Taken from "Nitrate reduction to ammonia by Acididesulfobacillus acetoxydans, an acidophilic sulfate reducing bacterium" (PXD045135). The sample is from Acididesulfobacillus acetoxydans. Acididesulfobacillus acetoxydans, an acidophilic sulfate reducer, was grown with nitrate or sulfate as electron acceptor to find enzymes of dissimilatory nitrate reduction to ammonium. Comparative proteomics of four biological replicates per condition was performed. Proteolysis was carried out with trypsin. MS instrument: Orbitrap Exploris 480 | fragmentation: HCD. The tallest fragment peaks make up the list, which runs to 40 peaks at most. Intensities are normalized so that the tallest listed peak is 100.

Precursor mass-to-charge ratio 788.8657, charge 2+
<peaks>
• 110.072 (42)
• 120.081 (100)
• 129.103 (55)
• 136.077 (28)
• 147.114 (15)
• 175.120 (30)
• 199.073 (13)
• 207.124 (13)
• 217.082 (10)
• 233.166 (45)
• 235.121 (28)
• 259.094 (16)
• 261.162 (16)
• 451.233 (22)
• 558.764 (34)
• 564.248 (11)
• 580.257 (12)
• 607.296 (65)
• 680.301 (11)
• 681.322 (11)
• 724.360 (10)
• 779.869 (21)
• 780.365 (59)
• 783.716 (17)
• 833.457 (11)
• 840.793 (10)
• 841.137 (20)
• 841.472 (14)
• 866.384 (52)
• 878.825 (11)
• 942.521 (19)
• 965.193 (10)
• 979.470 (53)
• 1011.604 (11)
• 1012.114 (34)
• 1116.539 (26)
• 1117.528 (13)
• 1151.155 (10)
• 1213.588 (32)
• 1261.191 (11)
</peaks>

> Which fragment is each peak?
  110.07 imm(H)
  120.08 imm(F)
  175.12 y1
  199.07 b2-H2O
  207.12 internal-PH-CO
  217.08 b2
  235.12 internal-PH
  451.23 y3
  558.76 y8²⁺
  580.26 b5-H2O
  607.30 y9²⁺
  680.30 y5
  724.36 y11²⁺
  779.87 precursor-H2O²⁺
  780.37 precursor-NH3²⁺
  866.38 y6
  979.47 y7
  1116.54 y8
  1213.59 y9

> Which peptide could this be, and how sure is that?
1. ESFPHLWNDFER | 0.99